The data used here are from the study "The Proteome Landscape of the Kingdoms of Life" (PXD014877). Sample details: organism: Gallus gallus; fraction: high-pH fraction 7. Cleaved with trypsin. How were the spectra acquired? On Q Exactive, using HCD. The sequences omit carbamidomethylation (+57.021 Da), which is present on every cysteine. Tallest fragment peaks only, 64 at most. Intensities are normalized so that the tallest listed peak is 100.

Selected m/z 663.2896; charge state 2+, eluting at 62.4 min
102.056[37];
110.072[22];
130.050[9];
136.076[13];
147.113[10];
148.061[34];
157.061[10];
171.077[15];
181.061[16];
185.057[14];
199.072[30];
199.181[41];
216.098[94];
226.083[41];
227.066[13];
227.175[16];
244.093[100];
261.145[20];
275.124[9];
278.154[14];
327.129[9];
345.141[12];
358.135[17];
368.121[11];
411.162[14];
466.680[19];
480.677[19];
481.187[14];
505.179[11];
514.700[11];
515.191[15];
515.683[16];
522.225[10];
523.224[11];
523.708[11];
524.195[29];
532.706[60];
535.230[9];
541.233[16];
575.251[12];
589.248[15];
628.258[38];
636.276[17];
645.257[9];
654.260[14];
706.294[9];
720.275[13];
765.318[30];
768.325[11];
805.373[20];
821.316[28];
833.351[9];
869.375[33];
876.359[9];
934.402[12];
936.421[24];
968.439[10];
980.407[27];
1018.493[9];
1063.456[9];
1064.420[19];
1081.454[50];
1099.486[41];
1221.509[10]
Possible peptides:
* NENVTM(ox)VEDMK (0.99)
Modified residues: oxidation on M6
Theoretical neutral mass: 1324.5639 Da
Precursor error: +0.6 ppm
Matched intensity: 32%
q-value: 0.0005
From protein: DENN domain containing 4C (DENND4C, A0A8V0YX50)
Residues: 1194-1204
Protein's organism: Gallus gallus
Order taken from the database: N1-E2, M6-V7, E8-D9
Interpreted peaks: b2 244.09, a2 216.10, b2-H2O 226.08, E immonium 102.06, y7 869.38, y7-CH4SO 805.37, b3 358.14, b5-NH3 541.23, y2 278.15, b2-NH3 227.07, y6 768.33, y8 968.44, y1 147.11, y4 522.23, y9-CH4SO 1018.49